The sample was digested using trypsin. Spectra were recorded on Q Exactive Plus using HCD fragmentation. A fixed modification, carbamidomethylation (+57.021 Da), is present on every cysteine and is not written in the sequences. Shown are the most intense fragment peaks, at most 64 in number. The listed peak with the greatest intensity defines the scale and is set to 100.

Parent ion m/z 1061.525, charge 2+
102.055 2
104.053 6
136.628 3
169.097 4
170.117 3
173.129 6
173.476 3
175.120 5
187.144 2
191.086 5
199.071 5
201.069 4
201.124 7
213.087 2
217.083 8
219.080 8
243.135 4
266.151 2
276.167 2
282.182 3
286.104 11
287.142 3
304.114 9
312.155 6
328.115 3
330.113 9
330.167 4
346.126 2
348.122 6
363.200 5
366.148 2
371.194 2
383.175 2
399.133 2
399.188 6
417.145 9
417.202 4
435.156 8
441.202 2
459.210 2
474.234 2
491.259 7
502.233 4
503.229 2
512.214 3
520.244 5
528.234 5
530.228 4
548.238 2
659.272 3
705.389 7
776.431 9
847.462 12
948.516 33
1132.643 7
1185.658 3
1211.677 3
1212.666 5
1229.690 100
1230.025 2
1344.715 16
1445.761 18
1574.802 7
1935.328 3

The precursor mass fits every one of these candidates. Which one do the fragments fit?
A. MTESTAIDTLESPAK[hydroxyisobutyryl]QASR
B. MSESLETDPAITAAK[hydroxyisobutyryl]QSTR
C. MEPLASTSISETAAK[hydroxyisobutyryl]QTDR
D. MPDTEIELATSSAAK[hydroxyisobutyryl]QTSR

It's B: MSESLETDPAITAAK[hydroxyisobutyryl]QSTR. Matched b and y ion counts: 1 for A, 17 for B, 1 for C and 6 for D.

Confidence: strong
Explained peaks:
- 175.120: y1 +R
- 276.167: y2 +T
- 363.200: y3 +S
- 491.259: y4 +Q
- 705.389: y5 +K[hydroxyisobutyryl]
- 776.431: y6 +A
- 847.462: y7 +A
- 948.516: y8 +T
- 1132.643: y10 +AI
- 1229.690: y11 +P
- 1344.715: y12 +D
- 1445.761: y13 +T
- 1574.802: y14 +E
- 219.080: b2 +MS
- 348.122: b3 +E
- 435.156: b4 +S
- 548.238: b5 +L
- 474.234: y4-NH3
- 1211.677: y11-H2O
- 1212.666: y11-NH3
- 201.069: b2-H2O
- 330.113: b3-H2O
- 417.145: b4-H2O
- 530.228: b5-H2O
- 659.272: b6-H2O
- 191.086: a2
- 520.244: a5
- 169.097: int. PA
- 173.129: int. SL-CO
- 199.071: int. SE-H2O
- 201.124: int. SL
- 213.087: int. DP
- 217.083: int. SE
- 243.135: int. LE
- 282.182: int. PAI
- 286.104: int. SES-H2O
- 304.114: int. SES
- 312.155: int. ESL-H2O
- 328.115: int. ETD-H2O
- 330.167: int. ESL
- 346.126: int. ETD
- 459.210: int. ESLE
- 102.055: imm E
- 104.053: imm M